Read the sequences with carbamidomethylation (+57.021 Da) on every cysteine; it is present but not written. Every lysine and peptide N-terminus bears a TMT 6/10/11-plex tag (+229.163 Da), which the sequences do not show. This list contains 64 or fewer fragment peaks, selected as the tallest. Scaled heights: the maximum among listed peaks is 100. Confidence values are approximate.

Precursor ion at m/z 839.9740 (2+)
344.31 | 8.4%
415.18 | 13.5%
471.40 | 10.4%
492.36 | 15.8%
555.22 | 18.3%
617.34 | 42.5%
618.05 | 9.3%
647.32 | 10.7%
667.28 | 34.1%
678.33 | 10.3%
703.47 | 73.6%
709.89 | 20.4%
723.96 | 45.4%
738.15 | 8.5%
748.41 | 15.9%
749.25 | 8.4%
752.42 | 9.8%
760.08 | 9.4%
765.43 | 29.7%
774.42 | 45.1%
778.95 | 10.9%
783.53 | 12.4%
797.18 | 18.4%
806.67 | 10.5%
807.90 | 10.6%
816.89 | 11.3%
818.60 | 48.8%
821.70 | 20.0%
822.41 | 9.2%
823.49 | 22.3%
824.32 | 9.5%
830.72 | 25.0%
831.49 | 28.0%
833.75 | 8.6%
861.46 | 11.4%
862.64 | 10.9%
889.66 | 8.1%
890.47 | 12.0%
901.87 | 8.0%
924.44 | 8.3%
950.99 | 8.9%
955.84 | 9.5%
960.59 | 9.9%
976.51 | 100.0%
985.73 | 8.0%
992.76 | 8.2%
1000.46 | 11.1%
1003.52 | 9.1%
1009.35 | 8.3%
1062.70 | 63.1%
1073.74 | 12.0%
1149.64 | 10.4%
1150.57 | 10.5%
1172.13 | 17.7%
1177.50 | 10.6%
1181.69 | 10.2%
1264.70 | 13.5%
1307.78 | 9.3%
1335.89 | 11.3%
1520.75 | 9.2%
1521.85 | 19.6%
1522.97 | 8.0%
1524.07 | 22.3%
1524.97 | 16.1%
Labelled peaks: {"y(4)+": 703.47, "y(5)+": 818.60, "y(7)+": 1062.70, "y(9)+": 1264.70, "y(10)+": 1335.89, "b(1)+": 344.31, "b(2)+": 415.18, "b(4)+": 617.34, "b(5)+": 748.41, "b(6)+": 861.46, "b(7)+": 976.51, "b(8)++": 667.28, "b(9)++": 723.96, "b(10)++": 774.42, "b(5)+ M+1": 749.25}
Best candidate: NASDMIDKLTL
Assignment confidence: secure, 99%
Chemical formula: C67[13C]8H129N15[15N]2O23S
Calculated mass: 1677.9377 Da
Intensity explained: 46%

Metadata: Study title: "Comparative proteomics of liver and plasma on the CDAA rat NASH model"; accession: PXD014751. Organism of origin: Rattus norvegicus. Conditions of this sample: strain: Han Wistar (RjHan:WI); time: 12 weeks on diet; diet: CDAA and CSAA animals mixed in one TMT plex. Proteolytic enzyme: trypsin. Peptides were fragmented with CID and the spectra were recorded on Orbitrap Fusion Lumos. Fragment masses are of low resolution, good to about 0.5 m/z.